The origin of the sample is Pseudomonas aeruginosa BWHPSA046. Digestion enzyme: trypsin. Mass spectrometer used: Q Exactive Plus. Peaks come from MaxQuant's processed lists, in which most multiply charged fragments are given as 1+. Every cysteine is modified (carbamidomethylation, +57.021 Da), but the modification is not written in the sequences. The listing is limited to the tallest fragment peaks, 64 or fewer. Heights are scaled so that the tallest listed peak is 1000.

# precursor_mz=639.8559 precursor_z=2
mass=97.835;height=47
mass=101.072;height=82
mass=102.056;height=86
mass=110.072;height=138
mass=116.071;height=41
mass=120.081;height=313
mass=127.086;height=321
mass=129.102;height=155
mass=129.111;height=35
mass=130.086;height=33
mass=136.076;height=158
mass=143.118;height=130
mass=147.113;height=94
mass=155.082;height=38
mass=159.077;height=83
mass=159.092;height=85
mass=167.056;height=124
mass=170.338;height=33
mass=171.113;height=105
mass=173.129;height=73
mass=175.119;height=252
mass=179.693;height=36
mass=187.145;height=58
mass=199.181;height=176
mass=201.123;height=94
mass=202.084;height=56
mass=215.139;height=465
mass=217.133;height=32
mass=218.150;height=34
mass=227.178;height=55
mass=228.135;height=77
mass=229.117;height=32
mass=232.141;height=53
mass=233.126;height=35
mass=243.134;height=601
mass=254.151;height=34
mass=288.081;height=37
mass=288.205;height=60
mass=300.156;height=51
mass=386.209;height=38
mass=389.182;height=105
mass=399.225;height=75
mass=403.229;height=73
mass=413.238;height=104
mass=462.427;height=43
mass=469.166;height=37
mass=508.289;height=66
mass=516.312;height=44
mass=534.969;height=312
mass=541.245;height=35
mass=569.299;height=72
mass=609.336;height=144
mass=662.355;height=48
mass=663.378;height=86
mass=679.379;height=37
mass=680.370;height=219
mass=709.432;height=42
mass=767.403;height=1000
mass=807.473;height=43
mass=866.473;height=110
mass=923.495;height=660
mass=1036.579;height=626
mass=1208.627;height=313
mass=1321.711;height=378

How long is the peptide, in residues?
The peptide has 12 residues.

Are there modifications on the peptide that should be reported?
No reportable modification.

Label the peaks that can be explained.
175.119 is y1 +R, 288.205 is y2 +L, 508.289 is y4 +GY, 609.336 is y5 +T, 680.370 is y6 +A, 767.403 is y7 +S, 866.473 is y8 +V, 923.495 is y9 +G, 1036.579 is y10 +L, 243.134 is b2 +IE, 413.238 is b4 +LG, 215.139 is a2, 143.118 is int(LG-CO), 159.077 is int(SA), 171.113 is int(LG), 300.156 is int(ELG), 399.225 is int(ELGV), 102.056 is E immonium, 136.076 is Y immonium

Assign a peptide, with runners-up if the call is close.
IELGVSATGYLR, 99%

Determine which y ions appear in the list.
y1, y2, y4, y5, y6, y7, y8, y9 and y10.